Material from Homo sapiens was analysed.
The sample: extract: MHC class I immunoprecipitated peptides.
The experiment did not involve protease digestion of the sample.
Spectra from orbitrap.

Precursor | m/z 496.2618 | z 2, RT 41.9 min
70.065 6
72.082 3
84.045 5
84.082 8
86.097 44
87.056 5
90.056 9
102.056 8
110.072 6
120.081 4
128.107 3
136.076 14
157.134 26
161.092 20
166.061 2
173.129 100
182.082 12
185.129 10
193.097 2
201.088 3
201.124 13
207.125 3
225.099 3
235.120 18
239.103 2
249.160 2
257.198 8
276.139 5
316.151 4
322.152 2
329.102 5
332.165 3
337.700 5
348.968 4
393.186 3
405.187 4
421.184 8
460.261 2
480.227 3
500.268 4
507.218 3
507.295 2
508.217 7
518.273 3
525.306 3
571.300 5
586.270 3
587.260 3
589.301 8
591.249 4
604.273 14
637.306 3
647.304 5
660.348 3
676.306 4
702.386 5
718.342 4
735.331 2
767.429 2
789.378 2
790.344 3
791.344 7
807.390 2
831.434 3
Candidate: ALM[+15.9949]KEIEAA
Match confidence: very strong, 99%
Other possibilities: none
Formula: C42H74N10O15S | Mass error: +3.5 ppm | Source protein: Spondin-2 (SPON2, Q9BUD6) | Precursor neutral mass: 990.509 Da | Order not shown by the fragments: A1-L2
Annotation:
- 84.045: imm E-H2O
- 84.082: imm K-NH3
- 86.097: imm L/I
- 90.056: y1
- 102.056: imm E
- 157.134: a2
- 161.092: y2
- 185.129: b2
- 332.165: b3
- 460.261: b4
- 525.306: b5-CH4SO
- 571.300: b5-H2O
- 589.301: b5
- 660.348: y6
- 702.386: b6
- 767.429: b7-CH4SO
- 789.378: y7-H2O
- 807.390: y7
- 831.434: b7